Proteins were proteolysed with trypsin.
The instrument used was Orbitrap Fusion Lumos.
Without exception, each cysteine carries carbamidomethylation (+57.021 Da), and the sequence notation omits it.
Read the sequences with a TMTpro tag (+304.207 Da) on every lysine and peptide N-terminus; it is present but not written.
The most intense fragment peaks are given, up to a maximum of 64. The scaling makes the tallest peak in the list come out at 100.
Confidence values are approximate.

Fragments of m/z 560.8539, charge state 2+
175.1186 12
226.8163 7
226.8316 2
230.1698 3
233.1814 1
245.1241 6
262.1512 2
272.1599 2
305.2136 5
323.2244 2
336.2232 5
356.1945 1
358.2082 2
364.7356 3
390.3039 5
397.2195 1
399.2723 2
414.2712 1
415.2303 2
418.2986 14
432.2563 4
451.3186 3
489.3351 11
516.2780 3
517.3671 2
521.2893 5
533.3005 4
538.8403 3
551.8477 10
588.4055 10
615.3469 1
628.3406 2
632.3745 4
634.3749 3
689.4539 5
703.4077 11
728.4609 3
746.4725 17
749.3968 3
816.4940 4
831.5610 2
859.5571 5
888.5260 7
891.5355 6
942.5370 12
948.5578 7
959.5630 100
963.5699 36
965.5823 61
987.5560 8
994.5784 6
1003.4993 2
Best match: LAVTGLSR (99%)
Monoisotopic mass: 1119.6936 Da
Intensity explained: 32%
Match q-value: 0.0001
Peaks accounted for:
175.1186 → y(1)+
245.1241 → y(2)-NH3+
262.1512 → y(2)+
272.1599 → int. AVT
305.2136 → whole tag
358.2082 → y(3)-NH3+
390.3039 → a(1)+
415.2303 → y(4)-NH3+
418.2986 → b(1)+
432.2563 → y(4)+
489.3351 → b(2)+
516.2780 → y(5)-NH3+
533.3005 → y(5)+
551.8477 → p-H2O++
588.4055 → b(3)+
615.3469 → y(6)-NH3+
632.3745 → y(6)+
689.4539 → b(4)+
703.4077 → y(7)+
728.4609 → b(5)-H2O+
746.4725 → b(5)+
831.5610 → a(6)+
859.5571 → b(6)+